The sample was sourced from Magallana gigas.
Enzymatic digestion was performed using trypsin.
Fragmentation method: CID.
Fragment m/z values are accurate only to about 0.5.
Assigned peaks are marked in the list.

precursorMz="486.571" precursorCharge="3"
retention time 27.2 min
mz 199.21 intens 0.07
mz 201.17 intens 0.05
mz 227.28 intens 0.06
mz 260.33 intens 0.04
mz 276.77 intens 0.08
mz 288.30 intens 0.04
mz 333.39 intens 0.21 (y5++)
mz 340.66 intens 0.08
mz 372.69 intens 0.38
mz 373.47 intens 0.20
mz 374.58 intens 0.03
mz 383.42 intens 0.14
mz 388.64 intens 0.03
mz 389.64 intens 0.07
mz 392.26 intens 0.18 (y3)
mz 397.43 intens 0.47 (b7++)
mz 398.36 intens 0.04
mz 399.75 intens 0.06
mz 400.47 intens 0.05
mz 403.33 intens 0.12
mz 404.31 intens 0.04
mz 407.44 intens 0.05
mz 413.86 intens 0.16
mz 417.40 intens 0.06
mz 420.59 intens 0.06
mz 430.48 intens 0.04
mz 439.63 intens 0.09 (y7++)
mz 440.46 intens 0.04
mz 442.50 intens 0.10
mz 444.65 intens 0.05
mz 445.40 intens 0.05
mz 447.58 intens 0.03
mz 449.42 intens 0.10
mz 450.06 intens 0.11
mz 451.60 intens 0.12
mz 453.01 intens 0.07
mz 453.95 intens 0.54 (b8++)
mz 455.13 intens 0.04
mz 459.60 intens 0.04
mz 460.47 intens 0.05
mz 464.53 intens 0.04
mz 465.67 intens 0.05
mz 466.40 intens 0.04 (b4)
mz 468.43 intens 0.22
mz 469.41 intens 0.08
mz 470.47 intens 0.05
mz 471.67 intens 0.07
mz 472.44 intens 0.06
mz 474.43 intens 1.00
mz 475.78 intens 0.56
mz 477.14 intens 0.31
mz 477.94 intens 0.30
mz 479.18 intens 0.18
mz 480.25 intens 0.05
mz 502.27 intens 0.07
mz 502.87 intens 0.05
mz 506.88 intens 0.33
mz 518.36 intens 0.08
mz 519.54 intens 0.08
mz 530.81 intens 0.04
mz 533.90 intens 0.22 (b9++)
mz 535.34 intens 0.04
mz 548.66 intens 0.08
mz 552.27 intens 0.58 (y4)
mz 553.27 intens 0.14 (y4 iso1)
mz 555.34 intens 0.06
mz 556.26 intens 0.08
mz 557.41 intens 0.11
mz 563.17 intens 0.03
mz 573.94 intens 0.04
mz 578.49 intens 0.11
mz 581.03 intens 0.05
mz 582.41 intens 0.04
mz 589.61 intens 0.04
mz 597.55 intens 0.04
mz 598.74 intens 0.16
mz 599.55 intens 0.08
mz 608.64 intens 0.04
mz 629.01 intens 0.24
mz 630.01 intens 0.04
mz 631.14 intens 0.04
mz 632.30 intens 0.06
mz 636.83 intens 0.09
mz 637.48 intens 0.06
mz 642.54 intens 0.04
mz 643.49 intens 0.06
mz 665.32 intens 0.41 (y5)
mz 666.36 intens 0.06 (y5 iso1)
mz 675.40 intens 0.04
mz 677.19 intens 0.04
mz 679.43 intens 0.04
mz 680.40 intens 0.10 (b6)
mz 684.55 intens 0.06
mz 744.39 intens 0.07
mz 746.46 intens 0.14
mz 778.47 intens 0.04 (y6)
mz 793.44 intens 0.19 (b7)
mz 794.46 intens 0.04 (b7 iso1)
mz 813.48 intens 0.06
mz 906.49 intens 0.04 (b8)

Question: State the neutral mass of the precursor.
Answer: Mass (neutral) 1456.691 Da, computed as (m/z − 1.00728) × 3.

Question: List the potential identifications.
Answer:
1. KEHADVIIC(cam)GC(cam)R [almost certain, 99%]

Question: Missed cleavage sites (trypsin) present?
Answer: Missed after K1; count 1.

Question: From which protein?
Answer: UspA domain-containing protein (CGI_10014683, K1R9K2), residues 108 to 119; number of other genes with the same peptide: 1.

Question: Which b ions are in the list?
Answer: b4, b6, b7, b8 and b9.

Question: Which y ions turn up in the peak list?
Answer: y3, y4, y5, y6 and y7.